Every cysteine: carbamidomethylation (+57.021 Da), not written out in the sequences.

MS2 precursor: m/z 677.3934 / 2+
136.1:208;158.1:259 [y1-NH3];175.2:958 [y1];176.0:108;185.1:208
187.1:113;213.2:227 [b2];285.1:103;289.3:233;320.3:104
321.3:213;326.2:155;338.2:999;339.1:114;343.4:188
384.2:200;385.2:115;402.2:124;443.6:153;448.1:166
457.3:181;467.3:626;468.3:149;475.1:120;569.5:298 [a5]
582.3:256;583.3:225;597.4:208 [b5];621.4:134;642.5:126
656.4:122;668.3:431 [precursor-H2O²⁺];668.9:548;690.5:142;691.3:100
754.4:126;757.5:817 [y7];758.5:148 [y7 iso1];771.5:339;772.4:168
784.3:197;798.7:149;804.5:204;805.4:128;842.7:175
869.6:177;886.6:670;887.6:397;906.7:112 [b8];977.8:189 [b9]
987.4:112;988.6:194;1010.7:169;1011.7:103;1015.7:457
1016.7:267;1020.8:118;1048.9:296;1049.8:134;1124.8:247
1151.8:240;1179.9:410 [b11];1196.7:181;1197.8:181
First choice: LVNNRPIVAAMR, 99%
Modifications: none
Chemical formula: C58H104N20O15S
Theoretical neutral mass: 1352.7711 Da
Matched intensity: 26%
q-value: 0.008
Protein match: DNA-directed RNA polymerase subunit beta (rpoB, Q9RVV9)
Location: 401-412

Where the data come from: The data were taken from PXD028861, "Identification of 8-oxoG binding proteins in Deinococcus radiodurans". The sample material stems from Deinococcus radiodurans R1 = ATCC 13939 = DSM 20539. The sample: strain: R1 (ATCC 13939); material: whole-cell lysate; genotype: wild type; treatment: 8-oxoG-modified RNA bait; medium: TGY; time: harvested at OD600 0.8; extract: RNA affinity pull-down eluate. Proteins were proteolysed with trypsin. Which fragmentation method? HCD. Low-resolution MS/MS; allow 0.5 m/z on fragment masses.